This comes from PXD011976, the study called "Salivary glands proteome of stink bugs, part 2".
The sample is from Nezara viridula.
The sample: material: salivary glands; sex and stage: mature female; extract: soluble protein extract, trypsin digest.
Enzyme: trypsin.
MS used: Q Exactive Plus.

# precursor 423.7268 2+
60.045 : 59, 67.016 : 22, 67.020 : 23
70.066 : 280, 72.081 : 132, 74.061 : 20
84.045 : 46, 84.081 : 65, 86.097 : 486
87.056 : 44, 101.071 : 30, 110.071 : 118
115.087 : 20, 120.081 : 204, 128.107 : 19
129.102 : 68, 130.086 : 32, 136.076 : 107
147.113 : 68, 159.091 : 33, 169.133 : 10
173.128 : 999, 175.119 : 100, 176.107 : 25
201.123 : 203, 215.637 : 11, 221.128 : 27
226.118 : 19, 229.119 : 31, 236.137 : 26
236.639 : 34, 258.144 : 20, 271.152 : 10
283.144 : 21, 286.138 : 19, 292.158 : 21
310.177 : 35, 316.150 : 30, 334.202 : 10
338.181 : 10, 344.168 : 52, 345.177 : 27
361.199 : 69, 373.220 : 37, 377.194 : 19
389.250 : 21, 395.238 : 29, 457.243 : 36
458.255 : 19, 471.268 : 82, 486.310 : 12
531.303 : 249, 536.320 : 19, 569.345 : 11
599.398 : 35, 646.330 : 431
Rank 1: SLDGIWR (very likely)
Modifications: none
Calculated monoisotopic mass: 845.4396 Da
Mass error: -0.6 ppm
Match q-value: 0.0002
Precursor neutral mass: 845.439 Da
Order not fixed by the main ion series: S1-L2, G4-I5
Explained peaks:
- 60.05: a1
- 86.10: L/I immonium
- 159.09: W immonium
- 173.13: a2
- 175.12: y1
- 201.12: b2
- 229.12: internal LD
- 286.14: internal LDG
- 316.15: b3
- 344.17: y2-NH3
- 361.20: y2
- 531.30: y4
- 646.33: y5